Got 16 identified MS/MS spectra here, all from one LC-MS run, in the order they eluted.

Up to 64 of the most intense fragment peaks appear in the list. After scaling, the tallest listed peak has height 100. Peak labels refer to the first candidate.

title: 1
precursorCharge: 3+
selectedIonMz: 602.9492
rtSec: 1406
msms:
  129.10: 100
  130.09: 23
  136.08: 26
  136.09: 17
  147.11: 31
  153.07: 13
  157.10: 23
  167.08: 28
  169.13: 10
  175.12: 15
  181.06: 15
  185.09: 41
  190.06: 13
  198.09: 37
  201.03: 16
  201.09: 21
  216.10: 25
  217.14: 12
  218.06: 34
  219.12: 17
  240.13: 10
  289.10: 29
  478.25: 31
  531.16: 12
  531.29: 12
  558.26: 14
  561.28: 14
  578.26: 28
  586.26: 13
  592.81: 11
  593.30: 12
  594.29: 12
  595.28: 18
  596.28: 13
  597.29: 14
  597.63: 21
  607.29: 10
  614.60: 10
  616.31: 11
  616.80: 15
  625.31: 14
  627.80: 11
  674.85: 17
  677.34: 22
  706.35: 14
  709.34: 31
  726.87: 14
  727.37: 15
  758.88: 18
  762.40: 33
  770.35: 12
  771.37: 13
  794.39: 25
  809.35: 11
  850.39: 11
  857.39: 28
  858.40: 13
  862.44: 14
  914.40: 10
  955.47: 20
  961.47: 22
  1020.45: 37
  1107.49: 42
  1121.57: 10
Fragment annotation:
ion	m/z
y1 +K	147.11
y5	578.26
y6 +K	706.35
y8 +GV	862.44
y11 +STA	1121.57
y11²⁺	561.28
y12²⁺ +Q	625.31
y13²⁺ +V	674.85
y1-H2O	129.10
y1-NH3	130.09
y12-H2O²⁺	616.31
y12-NH3²⁺	616.80
Rank 1: (-17.03)-QM(+15.99)AEVQSTAGVKPSC(+57.02)SK
Assignment confidence: good
Alternative assignments: none found
PTMs: cyclisation to pyroglutamate on the N-terminus, oxidation on M2 and carbamidomethylation on C15; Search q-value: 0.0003; Taxon: Homo sapiens; Observed mass: 1805.826 Da

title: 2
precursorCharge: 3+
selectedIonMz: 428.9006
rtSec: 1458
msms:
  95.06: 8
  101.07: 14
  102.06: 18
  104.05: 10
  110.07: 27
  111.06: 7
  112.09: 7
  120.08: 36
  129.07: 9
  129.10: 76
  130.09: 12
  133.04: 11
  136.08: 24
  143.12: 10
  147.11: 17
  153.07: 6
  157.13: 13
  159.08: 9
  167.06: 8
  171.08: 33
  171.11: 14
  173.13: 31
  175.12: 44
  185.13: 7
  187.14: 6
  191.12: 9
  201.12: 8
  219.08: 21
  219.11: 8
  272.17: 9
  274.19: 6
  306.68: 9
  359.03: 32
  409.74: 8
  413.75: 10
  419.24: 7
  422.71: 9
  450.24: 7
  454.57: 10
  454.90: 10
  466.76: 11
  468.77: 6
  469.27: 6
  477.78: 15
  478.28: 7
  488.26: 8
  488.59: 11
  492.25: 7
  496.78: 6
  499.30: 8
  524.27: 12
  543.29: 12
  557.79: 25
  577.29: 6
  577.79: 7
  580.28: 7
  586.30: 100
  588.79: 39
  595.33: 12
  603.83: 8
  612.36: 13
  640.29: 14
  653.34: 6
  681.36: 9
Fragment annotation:
ion	m/z
y1 +R	175.12
y2 +P	272.17
y5 +PSR	612.36
y5²⁺	306.68
y7²⁺ +TL	413.75
y8²⁺ +Q	477.78
y9²⁺ +C(+57.02)	557.79
y10²⁺ +G	586.30
b2 +IG	171.11
y5-NH3	595.33
y8-H2O²⁺	468.77
y8-NH3²⁺	469.27
y10-H2O²⁺	577.29
y10-NH3²⁺	577.79
a2	143.12
Imm-Q	101.07
Imm-R-NH3	112.09
Imm-C(cam)	133.04
Rank 1: IGC(+57.02)QTLPSRPR
Assignment confidence: firm
Alternative assignments: none found
PTMs: carbamidomethylation on C3; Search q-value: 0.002; Observed mass: 1283.680 Da

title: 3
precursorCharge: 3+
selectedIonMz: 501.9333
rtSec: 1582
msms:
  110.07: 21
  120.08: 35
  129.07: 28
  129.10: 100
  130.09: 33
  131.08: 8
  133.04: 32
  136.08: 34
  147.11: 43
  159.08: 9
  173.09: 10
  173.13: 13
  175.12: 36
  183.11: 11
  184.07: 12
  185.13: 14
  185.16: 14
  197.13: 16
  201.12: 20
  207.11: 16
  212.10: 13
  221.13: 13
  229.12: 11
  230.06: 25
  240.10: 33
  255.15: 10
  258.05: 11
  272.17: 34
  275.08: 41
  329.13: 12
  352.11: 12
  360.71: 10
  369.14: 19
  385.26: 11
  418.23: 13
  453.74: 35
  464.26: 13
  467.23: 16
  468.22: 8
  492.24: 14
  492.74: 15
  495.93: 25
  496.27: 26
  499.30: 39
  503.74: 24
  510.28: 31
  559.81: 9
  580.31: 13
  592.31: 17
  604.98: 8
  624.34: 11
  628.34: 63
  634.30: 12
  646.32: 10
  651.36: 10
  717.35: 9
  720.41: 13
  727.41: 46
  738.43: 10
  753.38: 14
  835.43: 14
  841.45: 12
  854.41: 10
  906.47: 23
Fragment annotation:
ion	m/z
y1 +K	147.11
y4 +MSV	464.26
y5 +Q	592.31
y6 +K	720.41
y6²⁺	360.71
y7 +D	835.43
y7²⁺	418.23
y8 +A	906.47
y8²⁺	453.74
y9²⁺ +I	510.28
y10²⁺ +V	559.81
y11²⁺ +E	624.34
y1-H2O	129.10
y1-NH3	130.09
b2-NH3	240.10
b3-NH3	369.14
b4-H2O	467.23
b4-NH3	468.22
b5-H2O	580.31
b6-H2O	651.36
precursor-H2O³⁺	495.93
precursor-NH3³⁺	496.27
Rank 1: QQEVIADKQMSVK
Assignment confidence: firm
Alternative assignments: none found
PTMs: none; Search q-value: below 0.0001; Observed mass: 1502.778 Da
Another precursor seems to contribute: C(+57.02)NVENLPR (2+), giving y1 175.12, y2 272.17, b2 275.08, y3 385.26, y4 499.30, y5 628.34, y6 727.41, y7 841.45

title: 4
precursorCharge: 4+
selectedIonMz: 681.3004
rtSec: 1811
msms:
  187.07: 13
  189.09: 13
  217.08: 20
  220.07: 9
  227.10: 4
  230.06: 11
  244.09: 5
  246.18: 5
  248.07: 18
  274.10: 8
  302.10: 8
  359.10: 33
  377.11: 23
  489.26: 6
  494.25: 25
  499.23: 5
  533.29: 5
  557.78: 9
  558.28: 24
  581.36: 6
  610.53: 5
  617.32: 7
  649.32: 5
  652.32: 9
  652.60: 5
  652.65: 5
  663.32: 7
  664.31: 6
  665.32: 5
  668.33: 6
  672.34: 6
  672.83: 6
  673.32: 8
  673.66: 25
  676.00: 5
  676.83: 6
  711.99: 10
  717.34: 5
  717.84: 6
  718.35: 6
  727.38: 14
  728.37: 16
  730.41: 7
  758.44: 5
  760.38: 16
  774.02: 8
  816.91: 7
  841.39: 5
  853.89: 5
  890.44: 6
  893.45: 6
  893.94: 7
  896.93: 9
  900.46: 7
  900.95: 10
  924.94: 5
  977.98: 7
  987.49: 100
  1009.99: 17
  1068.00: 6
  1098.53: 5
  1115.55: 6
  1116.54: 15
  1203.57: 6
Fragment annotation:
ion	m/z
y5	533.29
y7 +PK	758.44
y14²⁺	760.38
y15²⁺ +L	816.91
y16²⁺ +C(+57.02)	896.93
y18²⁺ +PE	1009.99
y18³⁺	673.66
y19³⁺ +D	711.99
y21³⁺ +GE	774.02
b2 +TD	217.08
b3 +G	274.10
y14-CH4SO²⁺	728.37
y18-CH4SO²⁺	977.98
a2	189.09
internal-GEG	244.09
internal-DGE	302.10
Rank 1: TDGEGEDPEC(+57.02)LGEGKM(+15.99)ENPKGESLK
Assignment confidence: good
Alternative assignments: none found
PTMs: carbamidomethylation on C10 and oxidation on M16; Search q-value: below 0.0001; Taxon: Homo sapiens; Observed mass: 2721.172 Da

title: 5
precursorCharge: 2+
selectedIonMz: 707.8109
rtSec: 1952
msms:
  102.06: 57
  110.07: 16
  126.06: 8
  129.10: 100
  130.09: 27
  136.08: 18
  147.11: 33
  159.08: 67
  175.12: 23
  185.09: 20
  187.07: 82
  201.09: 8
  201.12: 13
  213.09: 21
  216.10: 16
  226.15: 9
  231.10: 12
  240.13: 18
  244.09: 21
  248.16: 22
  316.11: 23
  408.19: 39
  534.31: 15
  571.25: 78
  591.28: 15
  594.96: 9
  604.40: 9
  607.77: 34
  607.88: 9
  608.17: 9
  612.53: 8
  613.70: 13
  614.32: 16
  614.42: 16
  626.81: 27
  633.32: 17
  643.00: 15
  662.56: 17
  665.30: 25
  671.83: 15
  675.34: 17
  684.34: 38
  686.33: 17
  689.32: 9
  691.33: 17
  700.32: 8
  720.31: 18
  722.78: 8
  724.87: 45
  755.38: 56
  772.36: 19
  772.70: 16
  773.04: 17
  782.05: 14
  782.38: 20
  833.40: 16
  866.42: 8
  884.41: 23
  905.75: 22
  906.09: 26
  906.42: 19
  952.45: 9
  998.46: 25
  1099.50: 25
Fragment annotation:
ion	m/z
y1 +K	147.11
y2 +T	248.16
y3 +C(+57.02)	408.19
y4 +Y	571.25
y5 +I	684.34
y6 +A	755.38
y7 +E	884.41
y8 +N	998.46
y9 +T	1099.50
b2 +DA	187.07
b3 +E	316.11
y1-H2O	129.10
y1-NH3	130.09
y7-H2O	866.42
a2	159.08
Imm-E	102.06
Imm-Y	136.08
Rank 1: DAETNEAIYC(+57.02)TK
Assignment confidence: firm
Alternative assignments: none found
PTMs: carbamidomethylation on C10; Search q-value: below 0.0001; Taxon: Homo sapiens; Observed mass: 1413.607 Da

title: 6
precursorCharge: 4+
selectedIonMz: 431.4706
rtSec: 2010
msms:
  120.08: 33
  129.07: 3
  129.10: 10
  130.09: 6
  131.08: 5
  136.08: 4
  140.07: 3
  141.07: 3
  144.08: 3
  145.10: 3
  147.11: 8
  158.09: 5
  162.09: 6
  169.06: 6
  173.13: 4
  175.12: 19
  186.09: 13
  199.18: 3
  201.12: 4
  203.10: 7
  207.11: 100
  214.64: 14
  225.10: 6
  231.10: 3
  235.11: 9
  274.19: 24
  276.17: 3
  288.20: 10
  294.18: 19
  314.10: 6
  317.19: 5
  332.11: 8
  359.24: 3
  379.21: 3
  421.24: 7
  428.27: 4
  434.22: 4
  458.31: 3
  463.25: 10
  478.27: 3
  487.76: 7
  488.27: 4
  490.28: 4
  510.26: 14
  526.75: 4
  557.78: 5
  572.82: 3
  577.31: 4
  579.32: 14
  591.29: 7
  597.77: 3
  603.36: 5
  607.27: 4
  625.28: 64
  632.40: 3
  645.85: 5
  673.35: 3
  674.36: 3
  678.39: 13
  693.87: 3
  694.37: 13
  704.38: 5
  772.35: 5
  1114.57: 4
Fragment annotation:
ion	m/z
y1 +R	175.12
y2 +L	288.20
y4 +GI	458.31
b2 +AG	129.07
b11²⁺	597.77
y1-NH3	158.09
Rank 1: AGM(+15.99)HSSVHLEEAGILR
Assignment confidence: good
Alternative assignments: none found
PTMs: oxidation on M3; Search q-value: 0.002; Observed mass: 1721.853 Da

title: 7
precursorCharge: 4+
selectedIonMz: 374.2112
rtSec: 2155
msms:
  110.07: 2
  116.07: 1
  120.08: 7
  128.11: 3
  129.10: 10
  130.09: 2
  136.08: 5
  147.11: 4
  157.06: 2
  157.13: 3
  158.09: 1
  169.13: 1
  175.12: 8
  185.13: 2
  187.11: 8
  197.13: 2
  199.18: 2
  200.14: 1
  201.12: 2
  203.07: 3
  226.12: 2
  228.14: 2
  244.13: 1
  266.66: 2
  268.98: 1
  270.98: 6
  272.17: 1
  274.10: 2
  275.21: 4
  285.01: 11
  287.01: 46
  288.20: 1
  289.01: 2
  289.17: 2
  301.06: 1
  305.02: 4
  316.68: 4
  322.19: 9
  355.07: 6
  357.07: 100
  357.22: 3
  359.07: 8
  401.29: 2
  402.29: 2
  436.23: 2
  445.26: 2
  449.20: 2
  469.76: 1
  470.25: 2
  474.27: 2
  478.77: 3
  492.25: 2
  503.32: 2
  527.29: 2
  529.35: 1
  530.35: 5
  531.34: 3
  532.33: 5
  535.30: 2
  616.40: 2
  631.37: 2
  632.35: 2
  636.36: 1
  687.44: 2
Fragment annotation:
ion	m/z
y1 +K	147.11
y2 +K	275.21
y4 +LD	503.32
y5 +L	616.40
y6 +A	687.44
y8²⁺ +SD	445.26
b2 +AK	200.14
b4 +EY	492.25
y1-H2O	129.10
y1-NH3	130.09
y3-NH3²⁺	187.11
Imm-Y	136.08
Rank 1: AKEYLSDALLDKK
Assignment confidence: good
Alternative assignments: none found
PTMs: none; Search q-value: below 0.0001; Observed mass: 1492.816 Da

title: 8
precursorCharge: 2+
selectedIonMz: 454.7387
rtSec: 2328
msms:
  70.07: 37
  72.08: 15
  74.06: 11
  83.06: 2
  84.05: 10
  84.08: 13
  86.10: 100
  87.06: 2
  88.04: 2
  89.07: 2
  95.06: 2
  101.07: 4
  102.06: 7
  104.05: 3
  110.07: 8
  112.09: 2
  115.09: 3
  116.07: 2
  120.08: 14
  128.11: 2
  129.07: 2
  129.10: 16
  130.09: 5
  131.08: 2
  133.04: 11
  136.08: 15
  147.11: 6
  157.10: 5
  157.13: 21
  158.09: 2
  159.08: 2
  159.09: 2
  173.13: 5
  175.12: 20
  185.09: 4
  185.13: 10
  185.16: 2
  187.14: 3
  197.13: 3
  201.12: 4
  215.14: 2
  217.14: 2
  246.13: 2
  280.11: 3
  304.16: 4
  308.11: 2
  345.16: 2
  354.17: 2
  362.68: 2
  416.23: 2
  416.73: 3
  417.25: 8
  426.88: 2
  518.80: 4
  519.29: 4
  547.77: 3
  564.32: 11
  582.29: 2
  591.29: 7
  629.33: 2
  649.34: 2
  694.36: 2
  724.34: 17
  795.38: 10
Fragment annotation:
ion	m/z
y1 +R	175.12
y2 +E	304.16
y3 +I	417.25
y4 +F	564.32
y5 +C(+57.02)	724.34
y5²⁺	362.68
y6 +A	795.38
b2 +LA	185.13
b3 +C(+57.02)	345.16
y1-NH3	158.09
y5-NH3²⁺	354.17
a2	157.13
internal-C(+57.02)F-CO	280.11
internal-C(+57.02)F	308.11
Imm-E-H2O	84.05
Imm-L/I	86.10
Imm-E	102.06
Imm-R-NH3	112.09
Imm-F	120.08
Imm-C(cam)	133.04
Rank 1: LAC(+57.02)FIER
Assignment confidence: firm
Alternative assignments: none found
PTMs: carbamidomethylation on C3; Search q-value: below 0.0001; Observed mass: 907.463 Da

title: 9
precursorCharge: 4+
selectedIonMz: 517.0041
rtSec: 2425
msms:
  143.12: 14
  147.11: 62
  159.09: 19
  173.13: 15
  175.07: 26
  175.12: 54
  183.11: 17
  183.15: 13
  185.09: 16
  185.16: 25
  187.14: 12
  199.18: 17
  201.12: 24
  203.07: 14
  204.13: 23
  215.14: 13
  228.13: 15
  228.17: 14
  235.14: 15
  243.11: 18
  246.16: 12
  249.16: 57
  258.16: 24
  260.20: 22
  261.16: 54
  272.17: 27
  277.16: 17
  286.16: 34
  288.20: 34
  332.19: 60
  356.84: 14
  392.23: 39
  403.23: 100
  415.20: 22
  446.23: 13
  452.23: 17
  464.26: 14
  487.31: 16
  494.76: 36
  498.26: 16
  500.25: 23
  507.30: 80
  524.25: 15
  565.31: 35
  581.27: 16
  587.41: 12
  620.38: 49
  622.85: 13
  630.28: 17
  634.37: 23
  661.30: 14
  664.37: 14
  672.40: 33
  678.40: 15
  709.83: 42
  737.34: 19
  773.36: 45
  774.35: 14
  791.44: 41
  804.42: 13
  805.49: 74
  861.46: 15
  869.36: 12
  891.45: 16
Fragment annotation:
ion	m/z
y1 +K	147.11
y2 +G	204.13
y3 +G	261.16
y4 +A	332.19
y5 +A	403.23
b2 +VW	286.16
b3 +E	415.20
b12²⁺	709.83
a2	258.16
Imm-W	159.09
Rank 1: VWEVKDSKEDSDMLAAGGK
Assignment confidence: good
Alternative assignments: none found
PTMs: none; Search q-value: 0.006; Taxon: Homo sapiens; Observed mass: 2063.987 Da

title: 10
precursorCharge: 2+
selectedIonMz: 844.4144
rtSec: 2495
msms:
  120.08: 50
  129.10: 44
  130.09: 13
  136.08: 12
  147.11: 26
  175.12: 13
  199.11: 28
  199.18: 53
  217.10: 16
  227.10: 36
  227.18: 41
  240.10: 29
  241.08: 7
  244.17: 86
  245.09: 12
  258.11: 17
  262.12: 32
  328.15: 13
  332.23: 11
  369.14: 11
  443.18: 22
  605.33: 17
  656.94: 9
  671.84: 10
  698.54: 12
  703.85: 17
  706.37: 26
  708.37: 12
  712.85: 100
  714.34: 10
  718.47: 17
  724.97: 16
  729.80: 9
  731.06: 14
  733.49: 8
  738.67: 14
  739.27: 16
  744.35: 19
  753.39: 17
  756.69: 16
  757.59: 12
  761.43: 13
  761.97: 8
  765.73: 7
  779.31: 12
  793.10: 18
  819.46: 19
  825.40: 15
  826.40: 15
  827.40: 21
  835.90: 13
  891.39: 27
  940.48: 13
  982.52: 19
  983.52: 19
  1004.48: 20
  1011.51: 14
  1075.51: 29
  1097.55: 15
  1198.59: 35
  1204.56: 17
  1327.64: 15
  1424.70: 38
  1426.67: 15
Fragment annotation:
ion	m/z
y1 +K	147.11
y2 +P	244.17
y6	744.35
y7 +M(+15.99)	891.39
y8 +L	1004.48
y9 +A	1075.51
y10 +E	1204.56
b2 +LL	227.18
y1-H2O	129.10
y1-NH3	130.09
y8-CH4SO	940.48
y9-CH4SO	1011.51
a2	199.18
precursor-NH3²⁺	835.90
Rank 1: LLEQEALM(+15.99)EQQDPK
Assignment confidence: firm
Alternative assignments: none found
PTMs: oxidation on M8; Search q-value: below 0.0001; Taxon: Homo sapiens; Observed mass: 1686.814 Da
Another precursor seems to contribute: FNPETDYLTGTDGKK (2+), giving b2 262.12, y3 332.23, y6 605.33, y8 819.46, y9 982.52, y10 1097.55, y11 1198.59, y12 1327.64, y13 1424.70

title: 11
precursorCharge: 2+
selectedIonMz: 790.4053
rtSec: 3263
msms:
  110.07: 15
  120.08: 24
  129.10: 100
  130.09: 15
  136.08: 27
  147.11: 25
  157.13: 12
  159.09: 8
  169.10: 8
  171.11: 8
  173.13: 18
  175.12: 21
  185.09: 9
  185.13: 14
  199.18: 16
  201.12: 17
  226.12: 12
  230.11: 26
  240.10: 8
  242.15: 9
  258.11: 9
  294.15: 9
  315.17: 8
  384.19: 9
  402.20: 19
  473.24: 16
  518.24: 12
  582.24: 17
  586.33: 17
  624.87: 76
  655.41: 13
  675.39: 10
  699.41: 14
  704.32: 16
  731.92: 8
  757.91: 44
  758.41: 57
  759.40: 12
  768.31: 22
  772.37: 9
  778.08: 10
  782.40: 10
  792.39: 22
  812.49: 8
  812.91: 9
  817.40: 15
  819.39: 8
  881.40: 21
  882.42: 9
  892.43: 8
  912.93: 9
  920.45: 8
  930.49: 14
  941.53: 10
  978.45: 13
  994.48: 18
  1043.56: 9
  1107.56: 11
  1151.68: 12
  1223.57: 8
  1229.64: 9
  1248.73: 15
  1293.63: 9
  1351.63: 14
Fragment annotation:
ion	m/z
y1 +K	147.11
y2 +M(+15.99)	294.15
y4 +C(+57.02)Q	582.24
y5 +W	768.31
y6 +L	881.40
y7 +L	994.48
y8 +L	1107.56
y10 +DA	1293.63
b4	402.20
b5 +A	473.24
b6 +L	586.33
b7 +L	699.41
b8 +L	812.49
y1-H2O	129.10
y1-NH3	130.09
y4-CH4SO	518.24
y5-CH4SO	704.32
y6-CH4SO	817.40
y7-CH4SO	930.49
y10-CH4SO	1229.64
b4-H2O	384.19
precursor-CH4SO²⁺	758.41
internal-AKD	315.17
Imm-W	159.09
Rank 1: SAKDALLLWC(+57.02)QM(+15.99)K
Assignment confidence: firm
Alternative assignments: none found
PTMs: carbamidomethylation on C10 and oxidation on M12; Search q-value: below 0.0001; Observed mass: 1578.796 Da

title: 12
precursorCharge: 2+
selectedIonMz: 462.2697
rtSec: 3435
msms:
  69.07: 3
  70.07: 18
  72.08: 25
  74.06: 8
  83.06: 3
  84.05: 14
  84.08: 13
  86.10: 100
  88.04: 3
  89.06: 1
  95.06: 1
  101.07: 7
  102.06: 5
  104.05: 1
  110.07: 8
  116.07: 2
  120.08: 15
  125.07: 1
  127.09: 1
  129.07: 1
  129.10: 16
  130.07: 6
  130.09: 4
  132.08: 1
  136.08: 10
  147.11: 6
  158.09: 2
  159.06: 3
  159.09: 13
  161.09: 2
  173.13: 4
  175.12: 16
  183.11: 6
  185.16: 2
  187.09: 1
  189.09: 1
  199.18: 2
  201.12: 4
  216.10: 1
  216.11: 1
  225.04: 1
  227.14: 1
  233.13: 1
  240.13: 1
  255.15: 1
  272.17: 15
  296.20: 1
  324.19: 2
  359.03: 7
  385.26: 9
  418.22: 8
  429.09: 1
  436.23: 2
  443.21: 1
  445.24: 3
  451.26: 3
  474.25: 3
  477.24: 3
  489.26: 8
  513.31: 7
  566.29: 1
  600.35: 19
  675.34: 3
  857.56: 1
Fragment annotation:
ion	m/z
y1 +R	175.12
y2 +P	272.17
y3 +L	385.26
y4 +Q	513.31
y5 +S	600.35
b3 +(-17.03)-QVI	324.19
y1-NH3	158.09
y2-NH3	255.15
a1	84.05
a2	183.11
a3	296.20
internal-IS-CO	173.13
internal-IS	201.12
internal-SQ	216.10
Imm-P	70.07
Imm-V	72.08
Imm-L/I	86.10
Imm-Q	101.07
Rank 1: (-17.03)-QVISQLPR
Assignment confidence: firm
Alternative assignments: none found
PTMs: cyclisation to pyroglutamate on the N-terminus; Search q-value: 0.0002; Observed mass: 922.525 Da

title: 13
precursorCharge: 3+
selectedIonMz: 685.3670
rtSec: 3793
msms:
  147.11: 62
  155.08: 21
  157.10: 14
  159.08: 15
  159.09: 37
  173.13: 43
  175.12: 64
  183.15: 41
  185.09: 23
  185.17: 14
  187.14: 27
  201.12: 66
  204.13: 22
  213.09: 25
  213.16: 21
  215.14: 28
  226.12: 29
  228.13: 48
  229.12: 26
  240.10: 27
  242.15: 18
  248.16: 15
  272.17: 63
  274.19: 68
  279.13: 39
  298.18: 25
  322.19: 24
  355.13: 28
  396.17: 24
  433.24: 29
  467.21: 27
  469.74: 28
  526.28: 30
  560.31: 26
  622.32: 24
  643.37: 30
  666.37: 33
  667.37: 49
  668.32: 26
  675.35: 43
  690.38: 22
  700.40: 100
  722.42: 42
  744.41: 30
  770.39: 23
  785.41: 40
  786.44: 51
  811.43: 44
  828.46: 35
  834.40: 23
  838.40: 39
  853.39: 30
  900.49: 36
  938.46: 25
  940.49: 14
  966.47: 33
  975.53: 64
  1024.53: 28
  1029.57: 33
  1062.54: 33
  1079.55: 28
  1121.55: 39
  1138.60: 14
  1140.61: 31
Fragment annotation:
ion	m/z
y1 +K	147.11
y2 +G	204.13
y5 +SAA	433.24
y7 +PI	643.37
y7²⁺	322.19
y8 +G	700.40
y9 +Q	828.46
y10 +F	975.53
b3 +(-17.03)-QFH	396.17
b4 +A	467.21
b7 +EKE	853.39
b8 +I	966.47
b9 +I	1079.55
b14²⁺	811.43
b9-NH3	1062.54
internal-PIS	298.18
Rank 1: (-17.03)-QFHAEKEIIFQGPISAAGK
Assignment confidence: good
Alternative assignments: none found
PTMs: cyclisation to pyroglutamate on the N-terminus; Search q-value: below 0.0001; Taxon: Homo sapiens; Observed mass: 2053.079 Da

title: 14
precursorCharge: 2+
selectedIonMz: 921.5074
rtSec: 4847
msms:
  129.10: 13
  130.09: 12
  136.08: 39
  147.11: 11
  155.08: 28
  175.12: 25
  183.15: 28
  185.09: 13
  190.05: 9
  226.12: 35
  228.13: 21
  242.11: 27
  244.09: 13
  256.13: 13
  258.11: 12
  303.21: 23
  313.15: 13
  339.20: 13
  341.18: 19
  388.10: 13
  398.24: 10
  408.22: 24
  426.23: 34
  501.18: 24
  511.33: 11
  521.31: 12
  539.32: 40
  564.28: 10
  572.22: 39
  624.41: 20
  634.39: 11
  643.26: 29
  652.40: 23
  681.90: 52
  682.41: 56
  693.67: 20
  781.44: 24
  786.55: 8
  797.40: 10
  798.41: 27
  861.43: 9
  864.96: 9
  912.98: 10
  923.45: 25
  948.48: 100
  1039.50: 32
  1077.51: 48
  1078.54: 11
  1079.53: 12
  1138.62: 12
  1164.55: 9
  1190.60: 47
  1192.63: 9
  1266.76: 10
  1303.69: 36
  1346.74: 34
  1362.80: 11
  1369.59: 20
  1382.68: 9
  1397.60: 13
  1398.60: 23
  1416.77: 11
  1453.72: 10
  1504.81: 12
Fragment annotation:
ion	m/z
y1 +K	147.11
y5	564.28
y9	948.48
y10 +E	1077.51
y11 +L	1190.60
y12 +L	1303.69
y13 +L	1416.77
y17²⁺	864.96
b4	339.20
b5 +S	426.23
b6 +L	539.32
b7 +L	652.40
y1-H2O	129.10
y1-NH3	130.09
b5-H2O	408.22
b6-H2O	521.31
b7-H2O	634.39
a2	183.15
a6	511.33
a7	624.41
precursor-NH3²⁺	912.98
internal-PGA	226.12
Rank 1: LPGASLLLEPSSLTANMK
Assignment confidence: firm
Alternative assignments: none found
PTMs: none; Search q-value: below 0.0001; Taxon: Homo sapiens; Observed mass: 1841.000 Da

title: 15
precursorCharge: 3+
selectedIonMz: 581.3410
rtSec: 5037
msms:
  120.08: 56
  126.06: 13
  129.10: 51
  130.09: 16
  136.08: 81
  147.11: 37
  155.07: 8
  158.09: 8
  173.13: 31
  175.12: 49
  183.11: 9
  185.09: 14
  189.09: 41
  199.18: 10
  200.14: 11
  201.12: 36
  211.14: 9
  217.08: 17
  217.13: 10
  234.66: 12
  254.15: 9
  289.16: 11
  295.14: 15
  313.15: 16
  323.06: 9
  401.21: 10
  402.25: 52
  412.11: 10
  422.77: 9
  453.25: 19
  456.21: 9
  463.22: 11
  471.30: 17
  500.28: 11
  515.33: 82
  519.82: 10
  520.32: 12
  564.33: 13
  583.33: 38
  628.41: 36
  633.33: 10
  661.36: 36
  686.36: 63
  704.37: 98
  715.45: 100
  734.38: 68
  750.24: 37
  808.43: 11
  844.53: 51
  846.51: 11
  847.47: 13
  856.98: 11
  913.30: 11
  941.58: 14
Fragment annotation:
ion	m/z
y1 +K	147.11
y7	844.53
y7²⁺	422.77
y8 +P	941.58
y8²⁺	471.30
y9²⁺ +P	519.82
b8	633.33
b9 +A	704.37
y1-H2O	129.10
y1-NH3	130.09
b9-H2O	686.36
Imm-F	120.08
y9²⁺ M+1	520.32
Rank 1: GPGPLGPGAPPPLLFLNK
Assignment confidence: good
Alternative assignments: none found
PTMs: none; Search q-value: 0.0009; Taxon: Homo sapiens; Observed mass: 1741.001 Da
Another precursor seems to contribute: M(+15.99)PC(+57.02)TEDYLSLILNR (3+), giving y1 175.12, y2 289.16, y3 402.25, y4 515.33, y5 628.41, y6 715.45, b6 750.24, b7 913.30

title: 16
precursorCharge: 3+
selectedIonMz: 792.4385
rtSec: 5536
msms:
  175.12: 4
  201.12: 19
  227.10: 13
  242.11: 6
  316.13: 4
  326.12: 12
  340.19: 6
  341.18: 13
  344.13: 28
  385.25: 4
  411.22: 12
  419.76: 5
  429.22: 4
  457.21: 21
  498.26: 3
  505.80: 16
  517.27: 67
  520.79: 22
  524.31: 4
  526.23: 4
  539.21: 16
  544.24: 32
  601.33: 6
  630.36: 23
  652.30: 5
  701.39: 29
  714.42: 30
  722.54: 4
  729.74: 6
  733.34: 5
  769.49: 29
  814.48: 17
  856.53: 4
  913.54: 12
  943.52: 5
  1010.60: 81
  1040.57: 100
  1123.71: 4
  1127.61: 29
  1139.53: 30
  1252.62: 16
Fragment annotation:
ion	m/z
y1 +R	175.12
y7	769.49
y7²⁺	385.25
y8 +S	856.53
y9 +G	913.54
y10 +P	1010.60
y10²⁺	505.80
b6	539.21
b7 +L	652.30
b11	1139.53
b12 +I	1252.62
y8-H2O²⁺	419.76
internal-SGP	242.11
internal-ELP	340.19
internal-PDK	341.18
internal-PDKFI	601.33
internal-PDKFII	714.42
Rank 1: (-17.03)-QSGPGELPDKFIIPGSPAIISIR
Assignment confidence: good
Alternative assignments: none found
PTMs: cyclisation to pyroglutamate on the N-terminus; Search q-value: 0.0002; Observed mass: 2374.294 Da

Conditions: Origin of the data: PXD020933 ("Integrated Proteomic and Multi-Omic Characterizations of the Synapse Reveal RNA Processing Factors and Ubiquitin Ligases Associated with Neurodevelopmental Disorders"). The study's record names Homo sapiens and Mus musculus. Conditions of this sample: strain: hiPSC-derived induced neurons; material: induced neurons; time: 3 weeks; extract: postsynaptic density fraction. The proteins underwent trypsin digestion. Precursors were fragmented using HCD; instrument: Q Exactive.